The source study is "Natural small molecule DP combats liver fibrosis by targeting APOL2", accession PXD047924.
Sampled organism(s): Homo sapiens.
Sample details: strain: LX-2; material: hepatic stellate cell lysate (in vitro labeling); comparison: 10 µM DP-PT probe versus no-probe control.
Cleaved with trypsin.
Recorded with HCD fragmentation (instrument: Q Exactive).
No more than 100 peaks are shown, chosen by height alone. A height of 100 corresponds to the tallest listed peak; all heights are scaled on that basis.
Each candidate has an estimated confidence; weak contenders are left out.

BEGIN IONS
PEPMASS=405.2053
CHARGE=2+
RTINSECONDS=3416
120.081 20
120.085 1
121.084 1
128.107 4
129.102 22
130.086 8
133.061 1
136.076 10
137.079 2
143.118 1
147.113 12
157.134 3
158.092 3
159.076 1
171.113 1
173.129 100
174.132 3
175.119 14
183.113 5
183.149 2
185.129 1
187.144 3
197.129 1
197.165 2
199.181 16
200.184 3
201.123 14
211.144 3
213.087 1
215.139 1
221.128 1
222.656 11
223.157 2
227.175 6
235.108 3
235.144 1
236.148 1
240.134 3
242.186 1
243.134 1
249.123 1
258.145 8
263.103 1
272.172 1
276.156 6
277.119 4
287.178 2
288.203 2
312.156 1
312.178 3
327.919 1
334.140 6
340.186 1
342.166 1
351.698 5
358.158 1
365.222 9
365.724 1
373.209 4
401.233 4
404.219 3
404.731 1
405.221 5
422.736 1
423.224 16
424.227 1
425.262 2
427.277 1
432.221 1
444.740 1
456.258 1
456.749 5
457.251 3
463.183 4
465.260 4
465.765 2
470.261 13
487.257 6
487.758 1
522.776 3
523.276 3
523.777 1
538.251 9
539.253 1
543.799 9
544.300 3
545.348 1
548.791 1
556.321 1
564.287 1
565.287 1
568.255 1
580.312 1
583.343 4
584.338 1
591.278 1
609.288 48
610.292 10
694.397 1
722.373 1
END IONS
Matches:
1. SLADFEK	high, 99%
Chemical formula: C36H56N8O13 | Precursor error: -0.8 ppm | Matched intensity: 59% | Backbone bonds with an ion: 6 of 6 | Source protein: 26S proteasome non-ATPase regulatory subunit 11 (PSMD11, O00231) | Residues: 298-304 | Organism: Homo sapiens | Neutral mass: 808.396 Da | Residues whose order the peaks leave open: none
Peak identities:
- 173.129: a2
- 609.288: y5
- 129.102: y1-H2O
- 120.081: imm. F
- 423.224: y3
- 201.123: b2
- 147.113: y1
- 610.292: y5+i
- 538.251: y4
- 258.145: y2-H2O
- 130.086: y1-NH3
- 334.140: internal ADF
- 276.156: y2
- 183.113: b2-H2O
- 277.119: internal FE
- 463.183: internal ADFE
- 174.132: a2+i
- 157.134: internal LA-CO
- 235.108: internal DF-CO
- 424.227: y3+i
- 591.278: y5-H2O
- 722.373: y6
- 263.103: internal DF
- 249.123: internal FE-CO
- 539.253: y4+i
- 185.129: internal LA
- 121.084: imm. F+i